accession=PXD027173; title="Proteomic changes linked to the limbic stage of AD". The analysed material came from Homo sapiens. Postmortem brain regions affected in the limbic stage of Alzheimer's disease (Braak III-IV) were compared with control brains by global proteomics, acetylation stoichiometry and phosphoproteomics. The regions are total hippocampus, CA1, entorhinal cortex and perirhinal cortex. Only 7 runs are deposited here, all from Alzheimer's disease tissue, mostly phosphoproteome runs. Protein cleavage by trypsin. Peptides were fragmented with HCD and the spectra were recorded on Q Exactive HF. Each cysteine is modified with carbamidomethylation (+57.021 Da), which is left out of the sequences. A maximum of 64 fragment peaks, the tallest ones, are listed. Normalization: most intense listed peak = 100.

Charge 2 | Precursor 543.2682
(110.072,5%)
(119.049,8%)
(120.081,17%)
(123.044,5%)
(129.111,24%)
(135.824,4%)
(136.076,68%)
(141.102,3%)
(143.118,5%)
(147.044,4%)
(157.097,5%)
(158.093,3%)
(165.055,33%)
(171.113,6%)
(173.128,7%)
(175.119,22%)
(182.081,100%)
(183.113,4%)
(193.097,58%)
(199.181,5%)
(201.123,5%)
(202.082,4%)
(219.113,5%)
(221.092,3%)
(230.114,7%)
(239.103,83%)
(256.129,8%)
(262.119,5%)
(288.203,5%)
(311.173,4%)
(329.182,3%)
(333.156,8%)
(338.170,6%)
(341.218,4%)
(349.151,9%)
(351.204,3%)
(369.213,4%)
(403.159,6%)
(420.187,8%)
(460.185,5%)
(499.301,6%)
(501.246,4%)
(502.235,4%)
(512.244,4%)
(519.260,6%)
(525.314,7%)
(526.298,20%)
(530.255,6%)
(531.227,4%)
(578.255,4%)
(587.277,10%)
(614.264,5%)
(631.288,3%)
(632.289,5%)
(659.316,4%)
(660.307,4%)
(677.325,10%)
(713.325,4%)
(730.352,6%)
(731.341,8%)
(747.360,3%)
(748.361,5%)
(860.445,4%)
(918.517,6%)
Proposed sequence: VTQSNFAVGY [99%]
PTMs: none
Chemical formula: C49H72N12O16
Share of listed intensity explained: 57%
Bonds covered: 7 of 9
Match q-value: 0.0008
Taxon: Homo sapiens
Measured neutral mass: 1084.522 Da
Specificity: one end was not made by the enzyme
Order not shown by the fragments: V1-T2, S4-N5
Assigned peaks: 120.081: F immonium | 136.076: Y immonium | 143.118: int AV-CO | 157.097: int VG | 171.113: int AV | 173.128: a2 | 182.081: y1 | 183.113: b2-H2O | 201.123: b2 | 202.082: int SN | 219.113: int FA | 221.092: y2-H2O | 230.114: int TQ | 239.103: y2 | 262.119: int NF | 311.173: b3-H2O | 329.182: b3 | 333.156: int NFA | 338.170: y3 | 349.151: int SNF | 420.187: int SNFA | 512.244: b5-H2O | 530.255: b5 | 659.316: b6-H2O | 677.325: b6 | 730.352: b7-H2O | 731.341: b7-NH3 | 748.361: b7